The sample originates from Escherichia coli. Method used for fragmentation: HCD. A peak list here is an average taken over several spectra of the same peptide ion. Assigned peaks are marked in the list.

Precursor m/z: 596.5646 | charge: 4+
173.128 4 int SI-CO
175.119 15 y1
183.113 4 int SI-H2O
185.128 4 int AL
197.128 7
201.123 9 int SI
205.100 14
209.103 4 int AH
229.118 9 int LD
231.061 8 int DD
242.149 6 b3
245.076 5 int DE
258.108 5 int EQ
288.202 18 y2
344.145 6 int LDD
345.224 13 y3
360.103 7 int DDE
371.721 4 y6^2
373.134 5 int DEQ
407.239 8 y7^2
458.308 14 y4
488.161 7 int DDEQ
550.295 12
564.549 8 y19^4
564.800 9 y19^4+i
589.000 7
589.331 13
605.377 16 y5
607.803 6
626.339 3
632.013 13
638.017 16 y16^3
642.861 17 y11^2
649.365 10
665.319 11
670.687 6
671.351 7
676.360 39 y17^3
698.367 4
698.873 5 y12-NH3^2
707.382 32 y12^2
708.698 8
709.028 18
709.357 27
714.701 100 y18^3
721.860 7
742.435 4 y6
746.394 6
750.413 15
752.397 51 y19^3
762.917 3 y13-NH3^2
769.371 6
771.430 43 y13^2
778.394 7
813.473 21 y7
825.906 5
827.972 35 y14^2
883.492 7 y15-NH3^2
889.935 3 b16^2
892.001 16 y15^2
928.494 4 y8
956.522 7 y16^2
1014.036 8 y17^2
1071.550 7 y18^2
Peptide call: GALDDEQLKESIRDAHFIGLR
Estimated confidence: confident
Mods: none
Formula: C103H167N31O34
Theoretical neutral mass: 2382.2292 Da
Backbone bonds with an ion: 17 of 20
Source protein: D-3-phosphoglycerate dehydrogenase (serA, P0A9T0)
Position in protein: 40-60
Species: Escherichia coli